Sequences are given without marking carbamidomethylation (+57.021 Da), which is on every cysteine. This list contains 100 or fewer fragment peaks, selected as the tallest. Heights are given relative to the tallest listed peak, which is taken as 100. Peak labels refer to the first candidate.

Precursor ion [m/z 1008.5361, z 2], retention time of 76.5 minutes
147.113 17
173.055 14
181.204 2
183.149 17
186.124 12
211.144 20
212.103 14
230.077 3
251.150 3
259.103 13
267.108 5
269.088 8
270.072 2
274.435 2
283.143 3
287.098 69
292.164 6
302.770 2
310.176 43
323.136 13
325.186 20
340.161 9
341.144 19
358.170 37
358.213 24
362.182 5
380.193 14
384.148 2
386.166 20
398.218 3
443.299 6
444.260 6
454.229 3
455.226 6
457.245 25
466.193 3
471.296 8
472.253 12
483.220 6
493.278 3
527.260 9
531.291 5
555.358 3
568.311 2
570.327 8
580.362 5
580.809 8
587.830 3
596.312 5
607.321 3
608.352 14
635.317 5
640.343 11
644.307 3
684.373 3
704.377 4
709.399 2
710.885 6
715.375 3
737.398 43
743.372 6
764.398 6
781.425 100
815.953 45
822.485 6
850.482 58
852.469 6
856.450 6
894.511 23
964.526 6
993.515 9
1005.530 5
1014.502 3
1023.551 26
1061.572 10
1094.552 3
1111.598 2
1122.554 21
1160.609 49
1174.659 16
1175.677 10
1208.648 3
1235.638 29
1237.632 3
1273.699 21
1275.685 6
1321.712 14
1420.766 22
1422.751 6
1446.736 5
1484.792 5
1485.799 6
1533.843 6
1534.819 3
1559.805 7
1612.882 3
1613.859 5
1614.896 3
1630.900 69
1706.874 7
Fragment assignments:
* 781.425 = y6
* 1630.900 = y13
* 287.098 = b3
* 1160.609 = y9
* 815.953 = y13++
* 310.176 = y2
* 737.398 = int. PIFLHE
* 358.170 = a4
* 1235.638 = b11
* 1023.551 = y8
* 457.245 = y3
* 358.213 = int. PIF
* 894.511 = y7
* 1420.766 = y11
* 1122.554 = b10
* 1273.699 = y10
* 211.144 = int. PI
* 386.166 = b4
* 325.186 = int. IPN
* 183.149 = int. PI-CO
* 147.113 = y1
* 608.352 = int. PIFLH
* 212.103 = int. PN
* 380.193 = int. LHE
* 173.055 = b2
* 259.103 = a3
* 472.253 = int. PNLF
* 993.515 = b9
* 527.260 = int. FLHE
* 269.088 = b3-H2O
* 580.809 = y9++
* 471.296 = int. PIFL
* 570.327 = y4
* 455.226 = a5
* 856.450 = b8
* 483.220 = b5
* 292.164 = y2-H2O
* 710.885 = y11++
* 1533.843 = y12
* 764.398 = y6-NH3
* 743.372 = b7
* 362.182 = int. LHE-H2O
* 1613.859 = y13-NH3
* 635.317 = int. PNLFY
* 1005.530 = y8-H2O
* 267.108 = int. HE
* 1446.736 = b13
* 466.193 = b5-NH3
* 1612.882 = y13-H2O
* 454.229 = int. EIPN
* 684.373 = y5
* 230.077 = int. DN
* 398.218 = int. FLH
* 251.150 = int. LH
* 493.278 = int. LHEI
* 715.375 = a7
* 270.072 = b3-NH3
Assignment: GDNVPIFLHEIPNLFYK - 99%
PTMs: none
Elemental formula: C97H142N22O25
Theoretical neutral mass: 2015.0516 Da
Precursor error: +3.0 ppm
Cleavages seen: 15 of 16
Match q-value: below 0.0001
Taxon: Drosophila melanogaster
Observed mass: 2015.058 Da
Residues the ladder does not order: G1-D2

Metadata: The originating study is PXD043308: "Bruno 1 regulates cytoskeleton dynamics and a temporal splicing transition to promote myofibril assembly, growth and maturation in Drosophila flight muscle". The analysed material came from Drosophila melanogaster. The proteins had been digested by trypsin. Instrument: Q Exactive HF; fragmentation: HCD.